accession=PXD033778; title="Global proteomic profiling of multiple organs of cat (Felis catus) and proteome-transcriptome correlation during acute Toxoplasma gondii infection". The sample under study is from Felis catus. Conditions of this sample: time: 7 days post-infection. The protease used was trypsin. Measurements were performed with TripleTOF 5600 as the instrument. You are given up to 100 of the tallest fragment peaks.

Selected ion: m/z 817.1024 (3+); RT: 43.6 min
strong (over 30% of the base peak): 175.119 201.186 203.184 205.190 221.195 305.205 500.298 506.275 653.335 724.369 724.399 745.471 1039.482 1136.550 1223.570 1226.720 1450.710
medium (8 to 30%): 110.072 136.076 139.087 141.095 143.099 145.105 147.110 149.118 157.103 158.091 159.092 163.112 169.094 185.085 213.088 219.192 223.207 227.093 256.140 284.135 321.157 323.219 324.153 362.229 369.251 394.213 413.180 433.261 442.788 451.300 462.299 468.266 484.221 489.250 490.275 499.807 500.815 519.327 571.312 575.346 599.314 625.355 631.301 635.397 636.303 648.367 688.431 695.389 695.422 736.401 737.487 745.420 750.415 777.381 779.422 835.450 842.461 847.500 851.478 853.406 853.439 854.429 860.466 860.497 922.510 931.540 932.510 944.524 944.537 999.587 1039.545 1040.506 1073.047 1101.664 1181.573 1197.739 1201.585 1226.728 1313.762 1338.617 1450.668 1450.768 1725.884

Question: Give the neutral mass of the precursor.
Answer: 2448.285 Da, which is the difference m/z − 1.00728 multiplied by 3.

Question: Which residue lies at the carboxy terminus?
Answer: That is arginine (R).

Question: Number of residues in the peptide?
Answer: 15 residues.

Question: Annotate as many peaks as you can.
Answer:
  175.119 y1+
  506.275 y4+
  653.335 y5+
  724.369 y6+
  853.406 y7+
  1039.482 y8+
  1136.550 y9+
  1223.570 y10+
  1450.710 y12+
  369.251 b1++
  442.788 b2++
  999.587 b3+
  500.298 b3++
  1226.728 b5+
  1313.762 b6+
  158.091 y1-NH3+
  321.157 y2-NH3+
  489.250 y4-NH3+
  636.303 y5-NH3+
  648.367 b6-H2O++
  413.180 int(PWE)
  136.076 Y immonium
  159.092 W immonium

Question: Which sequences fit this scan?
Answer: [iTRAQ8plex]-K[iTRAQ8plex]FDLNSPWEAFPAYR
P(correct): 0.99

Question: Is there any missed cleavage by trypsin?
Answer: Yes; the enzyme missed 1, after K1.

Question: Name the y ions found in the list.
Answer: y1, y4, y5, y6, y7, y8, y9, y10 and y12.